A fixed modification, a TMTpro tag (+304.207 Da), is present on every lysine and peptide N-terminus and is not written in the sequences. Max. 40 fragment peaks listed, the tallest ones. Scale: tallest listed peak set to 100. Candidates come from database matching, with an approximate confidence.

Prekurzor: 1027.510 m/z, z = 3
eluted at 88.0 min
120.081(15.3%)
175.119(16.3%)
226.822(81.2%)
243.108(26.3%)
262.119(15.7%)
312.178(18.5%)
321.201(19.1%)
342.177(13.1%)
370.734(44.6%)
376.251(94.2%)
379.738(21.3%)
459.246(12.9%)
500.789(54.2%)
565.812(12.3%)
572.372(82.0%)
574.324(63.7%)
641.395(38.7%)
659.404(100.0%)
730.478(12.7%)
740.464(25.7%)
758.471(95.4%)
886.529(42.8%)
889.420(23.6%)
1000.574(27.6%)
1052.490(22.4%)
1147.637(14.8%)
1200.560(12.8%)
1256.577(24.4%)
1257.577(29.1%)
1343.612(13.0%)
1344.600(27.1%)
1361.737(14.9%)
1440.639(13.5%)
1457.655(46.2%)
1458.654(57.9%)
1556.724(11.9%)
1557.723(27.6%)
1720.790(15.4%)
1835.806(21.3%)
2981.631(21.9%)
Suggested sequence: APVSVQNFVDYVNSGFYNNTTFHR
Confidence: 99%
Mods: only the fixed ones | Share of listed intensity explained: 68% | Bonds covered: 17 of 23 | Neutral mass: 3079.508 Da | Stretches of unproven order: P2-V3, V9-D10, G15-F16, N18-T21
Identified fragments: 120.081 is F immonium; 175.119 is y1; 243.108 is int(QN); 262.119 is int(NF); 312.178 is y2; 342.177 is int(VQN); 376.251 is b1; 459.246 is y3; 572.372 is b3; 641.395 is b4-H2O; 659.404 is b4; 730.478 is a5; 740.464 is b5-H2O; 758.471 is b5; 886.529 is b6; 889.420 is y7; 1000.574 is b7; 1052.490 is y8; 1147.637 is b8; 1256.577 is y10; 1257.577 is y10 13C; 1343.612 is y11; 1361.737 is b10; 1440.639 is y12-NH3; 1457.655 is y12; 1458.654 is y12 13C; 1556.724 is y13

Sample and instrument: The peptides come from proteins digested with trypsin. The spectra were recorded on Orbitrap Fusion Lumos.